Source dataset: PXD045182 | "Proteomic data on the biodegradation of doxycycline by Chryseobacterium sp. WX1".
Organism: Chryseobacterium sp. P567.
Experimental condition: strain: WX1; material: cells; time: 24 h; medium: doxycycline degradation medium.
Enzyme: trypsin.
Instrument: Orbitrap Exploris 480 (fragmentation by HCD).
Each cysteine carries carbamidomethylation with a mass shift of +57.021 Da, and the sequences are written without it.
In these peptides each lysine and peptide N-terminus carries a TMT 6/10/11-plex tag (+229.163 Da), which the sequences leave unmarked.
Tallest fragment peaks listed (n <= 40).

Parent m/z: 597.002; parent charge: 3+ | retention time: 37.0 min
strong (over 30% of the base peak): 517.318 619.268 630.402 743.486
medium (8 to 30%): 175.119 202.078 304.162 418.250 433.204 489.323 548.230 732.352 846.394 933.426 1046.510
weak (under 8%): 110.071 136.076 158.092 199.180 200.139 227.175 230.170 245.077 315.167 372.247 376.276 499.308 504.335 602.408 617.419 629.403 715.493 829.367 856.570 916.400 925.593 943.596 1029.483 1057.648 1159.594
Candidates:
1) TSVIILSNIADEER 99%
Elemental formula: C74[13C]4H134N19[15N]O27; Share of listed intensity explained: 92%; Bond coverage: 12 of 13; Order taken from the database: T1-S2
Assignments: y(1) = 175.12; y(2) = 304.16; y(3) = 433.20; y(4) = 548.23; y(5) = 619.27; y(6) = 732.35; y(7) = 846.39; y(8) = 933.43; y(9) = 1046.51; y(10) = 1159.59; b(2) = 418.25; b(3) = 517.32; b(4) = 630.40; b(5) = 743.49; b(6) = 856.57; b(7) = 943.60; b(8) = 1057.65; y(1)-NH3 = 158.09; y(7)-NH3 = 829.37; y(8)-NH3 = 916.40; y(9)-NH3 = 1029.48; b(3)-H2O = 499.31; b(7)-H2O = 925.59; a(3) = 489.32; a(4) = 602.41; a(5) = 715.49; int(II-CO) = 199.18; int(II) = 227.18; int(DE) = 245.08; int(LSN) = 315.17; cleaved tag = 230.17